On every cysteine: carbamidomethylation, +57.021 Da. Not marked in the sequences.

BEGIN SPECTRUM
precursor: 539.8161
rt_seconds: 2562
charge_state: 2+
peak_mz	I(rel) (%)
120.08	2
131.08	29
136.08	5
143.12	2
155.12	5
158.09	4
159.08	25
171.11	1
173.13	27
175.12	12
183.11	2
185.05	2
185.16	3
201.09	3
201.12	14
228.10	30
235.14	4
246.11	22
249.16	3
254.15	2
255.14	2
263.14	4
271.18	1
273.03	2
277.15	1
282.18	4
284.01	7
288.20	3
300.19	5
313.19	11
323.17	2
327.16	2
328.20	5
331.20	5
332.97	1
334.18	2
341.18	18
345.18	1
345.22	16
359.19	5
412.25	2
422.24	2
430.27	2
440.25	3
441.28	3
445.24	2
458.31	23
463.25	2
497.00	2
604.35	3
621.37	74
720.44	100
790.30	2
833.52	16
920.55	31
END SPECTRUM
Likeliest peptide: SASIVYIGLR
Conf.: 0.99
Competing matches: none found
Modifications: none
Formula: C49H83N13O14
Mass error: -0.6 ppm
Bond coverage: 8 of 9
Assigned peaks:
ion	m/z
a2	131.08
imm(Y)	136.08
internal IG-CO	143.12
y1-NH3	158.09
b2	159.08
internal IG	171.11
internal SI-CO	173.13
y1	175.12
internal SI-H2O	183.11
internal SI	201.12
b3-H2O	228.10
internal VY-CO	235.14
b3	246.11
internal YI-CO	249.16
internal VY	263.14
y2-NH3	271.18
internal YI	277.15
internal SIV-H2O	282.18
y2	288.20
internal SIV	300.19
y3-NH3	328.20
a4	331.20
internal YIG	334.18
b4-H2O	341.18
y3	345.22
b4	359.19
b5-H2O	440.25
y4-NH3	441.28
y4	458.31
internal SIVY	463.25
y5-NH3	604.35
y5	621.37
y6	720.44
y7	833.52
y8	920.55

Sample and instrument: The sample comes from Homo sapiens. Fragmentation mode: HCD.